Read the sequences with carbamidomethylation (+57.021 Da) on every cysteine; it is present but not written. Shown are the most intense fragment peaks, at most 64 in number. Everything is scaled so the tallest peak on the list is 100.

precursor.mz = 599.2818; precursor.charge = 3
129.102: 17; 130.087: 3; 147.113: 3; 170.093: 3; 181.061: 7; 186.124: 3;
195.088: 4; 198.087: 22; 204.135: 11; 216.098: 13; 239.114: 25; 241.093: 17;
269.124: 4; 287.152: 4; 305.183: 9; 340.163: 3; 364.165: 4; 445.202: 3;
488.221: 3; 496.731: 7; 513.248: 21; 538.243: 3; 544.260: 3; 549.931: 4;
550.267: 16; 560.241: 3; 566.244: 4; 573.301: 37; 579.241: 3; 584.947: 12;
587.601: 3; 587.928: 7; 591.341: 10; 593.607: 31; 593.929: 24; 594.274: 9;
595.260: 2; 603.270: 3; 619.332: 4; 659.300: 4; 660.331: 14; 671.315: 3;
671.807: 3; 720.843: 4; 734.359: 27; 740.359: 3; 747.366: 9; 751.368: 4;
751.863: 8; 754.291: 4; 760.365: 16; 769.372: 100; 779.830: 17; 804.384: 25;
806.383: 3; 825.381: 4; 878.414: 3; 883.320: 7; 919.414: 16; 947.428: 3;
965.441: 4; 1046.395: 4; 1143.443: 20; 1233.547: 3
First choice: [+43.0058]-SQPVREHDGSSPGNTGK (confidence 99%)
Mods: carbamylation on the N-terminus
Formula: C71H114N26O29
Monoisotopic mass: 1794.8245 Da
Bonds covered: 11 of 16
Protein match: Zinc finger and BTB domain-containing protein 38 (ZBTB38, Q8NAP3)
Protein's organism: Homo sapiens
Neutral mass: 1794.824 Da
Fragment ions:
129.10 y1-H2O+
130.09 y1-NH3+
147.11 y1+
186.12 y2-H2O+
198.09 internal NT-H2O
204.14 y2+
216.10 internal NT
241.09 b2-H2O+
269.12 internal PGN
287.15 y6++
305.18 y3+
488.22 b8-NH3++
496.73 b8++
513.25 y15+++
560.24 b10-NH3++
573.30 y6+
593.61 prec-NH3+++
603.27 b11-H2O++
619.33 internal PVREH
660.33 y7+
671.32 y13++
720.84 y14++
734.36 internal PVREHD
747.37 y8+
760.37 y15-H2O++
769.37 y15++
804.38 y9+
919.41 y10+

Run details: The origin of the sample is Homo sapiens. Sample details: strain: U2OS; treatment: untreated; time: 0 h; extract: His10-SUMO-2 conjugate purification (denaturing). The peptides result from digestion with trypsin. The fragmentation method was HCD.